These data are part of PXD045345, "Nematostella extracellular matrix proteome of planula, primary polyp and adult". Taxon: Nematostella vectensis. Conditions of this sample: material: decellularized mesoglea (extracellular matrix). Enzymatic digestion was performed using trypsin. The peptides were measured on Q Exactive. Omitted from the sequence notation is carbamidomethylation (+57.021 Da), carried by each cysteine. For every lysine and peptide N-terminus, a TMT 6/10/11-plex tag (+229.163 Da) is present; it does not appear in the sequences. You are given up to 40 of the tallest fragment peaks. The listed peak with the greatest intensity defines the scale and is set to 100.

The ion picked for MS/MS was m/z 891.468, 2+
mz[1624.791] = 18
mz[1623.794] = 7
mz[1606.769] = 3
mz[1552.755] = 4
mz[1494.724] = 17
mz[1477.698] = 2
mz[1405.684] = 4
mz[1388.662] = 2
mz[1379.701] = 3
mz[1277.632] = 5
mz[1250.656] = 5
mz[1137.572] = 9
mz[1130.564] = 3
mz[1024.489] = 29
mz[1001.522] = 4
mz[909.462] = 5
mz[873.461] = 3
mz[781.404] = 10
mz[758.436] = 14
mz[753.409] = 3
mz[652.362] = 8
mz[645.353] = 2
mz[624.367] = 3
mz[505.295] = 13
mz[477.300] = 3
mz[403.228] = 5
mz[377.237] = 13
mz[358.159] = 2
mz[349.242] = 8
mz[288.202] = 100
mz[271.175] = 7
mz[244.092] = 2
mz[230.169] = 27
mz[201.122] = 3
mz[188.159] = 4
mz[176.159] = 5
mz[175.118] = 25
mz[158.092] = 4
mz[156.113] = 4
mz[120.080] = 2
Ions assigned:
120.080,imm F
158.092,y1-NH3+
175.118,y1+
230.169,intact tag
244.092,int QD
271.175,y2-NH3+
288.202,y2+
349.242,a1+
358.159,int LED
377.237,b1+
403.228,y3+
477.300,a2+
505.295,b2+
624.367,a3+
645.353,y5+
652.362,b3+
753.409,a4+
758.436,y6+
781.404,b4+
873.461,y7+
909.462,b5+
1001.522,y8+
1024.489,b6+
1130.564,y9+
1137.572,b7+
1250.656,b8+
1277.632,y10+
1379.701,b9+
1388.662,y11-NH3+
1405.684,y11+
1477.698,b10-NH3+
1494.724,b10+
Leading candidate: FQFEQDLLEDIR
Probability: 0.99
Chemical formula: C78[13C]4H125N18[15N]O25 | Calculated mass: 1780.9199 Da | Bond coverage: 11 of 11